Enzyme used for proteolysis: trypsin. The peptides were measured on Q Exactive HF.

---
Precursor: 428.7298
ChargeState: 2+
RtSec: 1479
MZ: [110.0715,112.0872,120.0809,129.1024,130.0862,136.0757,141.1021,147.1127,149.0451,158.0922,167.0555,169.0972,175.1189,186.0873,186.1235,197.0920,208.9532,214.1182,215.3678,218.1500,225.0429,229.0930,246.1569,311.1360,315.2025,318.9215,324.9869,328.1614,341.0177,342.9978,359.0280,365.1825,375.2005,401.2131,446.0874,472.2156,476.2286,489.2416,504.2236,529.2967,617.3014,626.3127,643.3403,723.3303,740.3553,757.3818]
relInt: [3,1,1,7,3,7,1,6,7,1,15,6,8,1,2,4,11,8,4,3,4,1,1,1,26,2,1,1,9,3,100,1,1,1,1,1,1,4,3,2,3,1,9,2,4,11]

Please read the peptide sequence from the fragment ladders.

Neutral mass 855.445 Da (precursor m/z 428.7298, 2+).

Start at 19.018 (water plus a proton) and follow the y series from the C-terminus:
y1 147.1127: +128.0949 = K
y2 218.1500: +71.0373 = A
y3 315.2025: +97.0525 = P
y5 529.2967: +214.0942 = a gap that fits D + V (order open)
y6 643.3403: +114.0436 = N
y7 757.3818: +114.0415 = N
Remaining mass between the last y ion and MH+: 99.07 = V

b ladder, read from the N-terminal end, beginning with a proton (1.007):
b2 214.1182: +213.1109 = a gap that fits G + R, or N + V (order open)
b3 328.1614: +114.0432 = N

Partial sequence: VNN[gap 214.0942]PAK.

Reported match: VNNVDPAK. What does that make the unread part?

214.0942 Da is VD, whose residues add up to 214.095.
Whole peptide: calculated 855.445 Da, measured 855.445.

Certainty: secure, 99%
Marked peaks:
147.11 → y1
218.15 → y2
315.20 → y3
529.30 → y5
643.34 → y6
757.38 → y7
214.12 → b2
328.16 → b3
129.10 → y1-H2O
130.09 → y1-NH3
626.31 → y6-NH3
740.36 → y7-NH3
197.09 → b2-NH3
311.14 → b3-NH3
186.12 → a2